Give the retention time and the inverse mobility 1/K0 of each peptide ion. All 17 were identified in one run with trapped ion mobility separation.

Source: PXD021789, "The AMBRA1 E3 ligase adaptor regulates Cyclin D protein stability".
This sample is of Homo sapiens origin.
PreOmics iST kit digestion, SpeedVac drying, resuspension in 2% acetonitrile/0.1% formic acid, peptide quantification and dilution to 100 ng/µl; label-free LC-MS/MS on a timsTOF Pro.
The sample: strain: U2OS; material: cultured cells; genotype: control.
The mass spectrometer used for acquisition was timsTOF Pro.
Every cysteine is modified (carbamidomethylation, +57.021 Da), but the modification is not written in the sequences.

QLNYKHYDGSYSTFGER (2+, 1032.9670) RT 34.1 min; 1/K0 = 1.196
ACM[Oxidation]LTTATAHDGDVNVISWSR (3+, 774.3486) RT 20.1 min; 1/K0 = 0.923
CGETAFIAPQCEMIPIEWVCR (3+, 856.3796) RT 33.5 min; 1/K0 = 0.941
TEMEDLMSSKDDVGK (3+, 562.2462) RT 15.0 min; 1/K0 = 0.864
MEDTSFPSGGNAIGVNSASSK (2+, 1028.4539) RT 16.8 min; 1/K0 = 1.152
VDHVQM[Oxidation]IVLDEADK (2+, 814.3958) RT 16.4 min; 1/K0 = 1.052
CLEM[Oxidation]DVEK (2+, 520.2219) RT 6.1 min; 1/K0 = 0.884
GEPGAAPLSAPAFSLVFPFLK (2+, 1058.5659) RT 41.3 min; 1/K0 = 1.235
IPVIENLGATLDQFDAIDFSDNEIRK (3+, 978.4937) RT 35.5 min; 1/K0 = 1.158
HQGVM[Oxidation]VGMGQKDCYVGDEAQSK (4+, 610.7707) RT 8.1 min; 1/K0 = 0.881
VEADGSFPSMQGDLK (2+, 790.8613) RT 18.0 min; 1/K0 = 1.042
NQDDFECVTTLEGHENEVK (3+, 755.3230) RT 18.0 min; 1/K0 = 0.996
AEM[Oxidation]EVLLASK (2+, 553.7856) RT 11.6 min; 1/K0 = 0.902
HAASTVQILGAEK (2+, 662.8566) RT 11.3 min; 1/K0 = 0.962
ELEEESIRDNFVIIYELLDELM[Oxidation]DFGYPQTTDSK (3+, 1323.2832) RT 46.9 min; 1/K0 = 1.197
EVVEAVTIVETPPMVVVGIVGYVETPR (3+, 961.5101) RT 41.7 min; 1/K0 = 1.188
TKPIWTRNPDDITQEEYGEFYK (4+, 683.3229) RT 21.0 min; 1/K0 = 0.894